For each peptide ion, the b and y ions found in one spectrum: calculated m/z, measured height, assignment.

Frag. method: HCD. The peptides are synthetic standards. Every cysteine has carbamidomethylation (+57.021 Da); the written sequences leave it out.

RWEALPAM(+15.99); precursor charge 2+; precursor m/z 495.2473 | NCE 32
656.352 ... 100.0 [b5]
166.053 ... 74.0 [y1]
334.143 ... 60.0 [y3]
543.267 ... 36.0 [b4]
237.090 ... 26.0 [y2]
824.441 ... 26.0 [b7]
472.230 ... 9.0 [b3]
753.404 ... 3.0 [b6]
343.188 ... 2.0 [b2]
447.227 ... 1.0 [y4]

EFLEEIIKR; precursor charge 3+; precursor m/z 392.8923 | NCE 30
658.425 ... 100.0 [y5]
416.298 ... 82.5 [y3]
450.779 ... 74.6 [y7++]
394.237 ... 71.4 [y6++]
175.119 ... 66.7 [y1]
787.467 ... 60.3 [y6]
529.382 ... 58.7 [y4]
303.214 ... 50.8 [y2]
329.716 ... 23.8 [y5++]
265.195 ... 22.2 [y4++]
277.118 ... 4.8 [b2]
524.313 ... 3.2 [y8++]

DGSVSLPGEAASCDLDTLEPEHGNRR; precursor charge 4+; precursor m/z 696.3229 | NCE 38
604.810 ... 100.0 [y10++]
175.119 ... 80.0 [y1]
433.223 ... 57.0 [y7++]
718.866 ... 50.0 [y12++]
899.910 ... 38.0 [y15++]
260.088 ... 33.0 [b3]
662.324 ... 33.0 [y11++]
776.379 ... 27.0 [y13++]
935.429 ... 27.0 [y16++]
320.175 ... 25.0 [y5++]
856.394 ... 25.0 [y14++]
865.439 ... 24.0 [y7]
173.056 ... 22.0 [b2]
554.286 ... 22.0 [y9++]
970.948 ... 20.0 [y17++]
639.343 ... 18.0 [y5]
1063.980 ... 14.0 [y19++]
497.744 ... 10.0 [y8++]
768.386 ... 9.0 [y6]
559.272 ... 7.0 [b6]

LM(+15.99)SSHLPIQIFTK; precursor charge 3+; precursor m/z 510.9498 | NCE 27
846.508 ... 100.0 [y7]
423.758 ... 92.0 [y7++]
572.250 ... 68.2 [b5]
636.372 ... 56.8 [y5]
709.379 ... 51.1 [y12++]
635.861 ... 46.6 [y11++]
286.628 ... 29.5 [b5++]
685.334 ... 28.4 [b6]
343.171 ... 22.7 [b6++]
508.313 ... 12.5 [y4]
147.113 ... 10.2 [y1]
395.229 ... 10.2 [y3]
749.456 ... 10.2 [y6]
248.160 ... 9.1 [y2]
512.268 ... 9.1 [b9++]
391.697 ... 8.0 [b7++]
480.300 ... 8.0 [y8++]
261.127 ... 6.8 [b2]
548.829 ... 6.8 [y9++]
959.592 ... 6.8 [y8]
592.345 ... 4.5 [y10++]
1023.529 ... 4.5 [b9]
448.239 ... 3.4 [b8++]
895.471 ... 3.4 [b8]
568.810 ... 2.3 [b10++]
782.387 ... 2.3 [b7]
435.191 ... 1.1 [b4]
692.868 ... 1.1 [b12++]

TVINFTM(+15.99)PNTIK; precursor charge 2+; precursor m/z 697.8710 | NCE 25
201.123 ... 100.0 [b2]
1081.535 ... 63.0 [y9]
597.813 ... 61.0 [y10++]
820.423 ... 58.0 [y7]
572.340 ... 57.0 [y5]
967.492 ... 41.0 [y8]
1194.619 ... 38.0 [y10]
314.207 ... 22.0 [b3]
719.376 ... 20.0 [y6]
428.250 ... 12.0 [b4]
541.271 ... 12.0 [y9++]
575.319 ... 11.0 [b5]
147.113 ... 10.0 [y1]
484.250 ... 7.0 [y8++]
260.197 ... 5.0 [y2]
361.245 ... 4.0 [y3]
823.402 ... 4.0 [b7]
647.347 ... 2.0 [y11++]
676.366 ... 2.0 [b6]
475.287 ... 1.0 [y4]

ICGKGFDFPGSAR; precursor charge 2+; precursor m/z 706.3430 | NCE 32
953.448 ... 100.0 [y9]
634.331 ... 71.0 [y6]
649.801 ... 67.0 [y12++]
1138.564 ... 53.0 [y11]
487.262 ... 38.0 [y5]
274.122 ... 25.0 [b2]
749.358 ... 25.0 [y7]
896.426 ... 22.0 [y8]
569.786 ... 21.0 [y11++]
541.275 ... 18.0 [y10++]
175.119 ... 13.0 [y1]
331.143 ... 9.0 [b3]
1081.542 ... 8.0 [y10]
778.355 ... 7.0 [b7]
390.210 ... 5.0 [y4]
516.260 ... 5.0 [b5]
1298.595 ... 5.0 [y12]
459.238 ... 4.0 [b4]
246.156 ... 3.0 [y2]
663.328 ... 3.0 [b6]
925.424 ... 3.0 [b8]
333.188 ... 2.0 [y3]

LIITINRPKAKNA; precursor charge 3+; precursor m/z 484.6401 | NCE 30
613.372 ... 100.0 [y11++]
556.830 ... 39.0 [y10++]
227.175 ... 19.0 [b2]
669.914 ... 12.0 [y12++]
506.307 ... 8.0 [y9++]
204.098 ... 3.0 [y2]
449.764 ... 3.0 [y8++]
332.193 ... 2.0 [y3]
403.230 ... 2.0 [y4]
628.378 ... 2.0 [y6]
898.522 ... 2.0 [y8]
1011.606 ... 1.0 [y9]
1112.653 ... 1.0 [y10]

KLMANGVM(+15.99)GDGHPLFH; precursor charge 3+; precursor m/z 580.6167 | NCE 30
156.077 ... 100.0 [y1]
513.282 ... 30.0 [y4]
303.145 ... 13.0 [y2]
879.411 ... 12.0 [y8]
792.887 ... 11.0 [b15++]
513.727 ... 10.0 [y9++]
1026.446 ... 10.0 [y9]
749.832 ... 9.0 [y14++]
242.186 ... 8.0 [b2]
615.328 ... 8.0 [b6]
648.793 ... 8.0 [y12++]
707.362 ... 8.0 [y6]
714.397 ... 8.0 [b7]
719.352 ... 8.0 [b14++]
806.374 ... 8.0 [y15++]
684.312 ... 7.0 [y13++]
591.772 ... 6.0 [y11++]
614.284 ... 6.0 [b12++]
1033.480 ... 6.0 [b10]
440.209 ... 4.0 [y8++]
354.185 ... 3.0 [y6++]
373.227 ... 3.0 [b3]
416.229 ... 3.0 [y3]
444.264 ... 3.0 [b4]
662.810 ... 3.0 [b13++]

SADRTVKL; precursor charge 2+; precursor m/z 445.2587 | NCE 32
630.321 ... 100.0 [b6]
531.252 ... 48.0 [b5]
758.416 ... 41.0 [b7]
260.197 ... 30.0 [y2]
132.102 ... 21.0 [y1]
731.441 ... 19.0 [y6]
430.204 ... 16.0 [b4]
159.076 ... 15.0 [b2]
802.478 ... 6.0 [y7]
308.711 ... 4.0 [y5++]
379.711 ... 4.0 [b7++]
616.414 ... 4.0 [y5]
266.130 ... 3.0 [b5++]
401.743 ... 3.0 [y7++]
274.103 ... 2.0 [b3]
359.265 ... 1.0 [y3]

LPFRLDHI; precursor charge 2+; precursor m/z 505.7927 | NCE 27
449.251 ... 100.0 [y7++]
440.245 ... 53.0 [b7++]
742.425 ... 22.0 [b6]
897.494 ... 22.0 [y7]
879.484 ... 15.0 [b7]
800.441 ... 13.0 [y6]
269.161 ... 10.0 [y2]
132.102 ... 7.0 [y1]
211.144 ... 4.0 [b2]
371.716 ... 4.0 [b6++]
514.314 ... 2.0 [b4]
653.373 ... 2.0 [y5]